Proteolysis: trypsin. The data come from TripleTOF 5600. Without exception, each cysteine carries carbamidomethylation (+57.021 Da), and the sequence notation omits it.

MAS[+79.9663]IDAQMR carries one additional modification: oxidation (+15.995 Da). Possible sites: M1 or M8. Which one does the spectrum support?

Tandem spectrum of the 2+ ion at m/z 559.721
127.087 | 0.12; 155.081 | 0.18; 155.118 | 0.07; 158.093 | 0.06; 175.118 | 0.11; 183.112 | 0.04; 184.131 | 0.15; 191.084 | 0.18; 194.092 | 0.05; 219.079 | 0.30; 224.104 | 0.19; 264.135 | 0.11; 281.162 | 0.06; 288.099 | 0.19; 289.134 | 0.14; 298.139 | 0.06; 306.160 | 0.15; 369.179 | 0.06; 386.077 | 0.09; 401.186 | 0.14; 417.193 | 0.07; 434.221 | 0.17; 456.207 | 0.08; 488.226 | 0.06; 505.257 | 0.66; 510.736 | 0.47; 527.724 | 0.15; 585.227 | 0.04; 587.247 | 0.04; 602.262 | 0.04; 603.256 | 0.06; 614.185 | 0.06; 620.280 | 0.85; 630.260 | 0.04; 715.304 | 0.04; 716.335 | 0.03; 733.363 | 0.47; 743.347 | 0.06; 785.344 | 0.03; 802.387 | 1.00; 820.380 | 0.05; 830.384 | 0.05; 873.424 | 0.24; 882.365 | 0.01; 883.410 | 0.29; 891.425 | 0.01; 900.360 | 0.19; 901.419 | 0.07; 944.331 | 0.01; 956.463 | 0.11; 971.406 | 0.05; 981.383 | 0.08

The ions y4 at 505.257, y5 at 620.280 and y6 at 733.363 fit M1 and not M8. The location is M1: M[+15.9949]AS[+79.9663]IDAQMR.

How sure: 0.99
Peak annotations:
802.387 → y7-H3PO4
620.280 → y5
505.257 → y4
510.736 → prec-H3PO4^2
733.363 → y6
219.079 → b2
873.424 → y8-H3PO4
288.099 → b3-H3PO4
900.360 → y7
191.084 → a2
155.081 → b2-CH4SO
434.221 → y3
527.724 → prec-CH4SO^2
306.160 → y2
289.134 → y2-NH3
401.186 → b4-H3PO4
175.118 → y1
386.077 → b3
417.193 → y3-NH3
603.256 → y5-NH3
158.093 → y1-NH3
488.226 → y4-NH3
614.185 → b5
971.406 → y8
715.304 → b7-H3PO4
602.262 → y5-H2O
587.247 → b6-H3PO4
716.335 → y6-NH3
882.365 → y7-H2O
944.331 → b8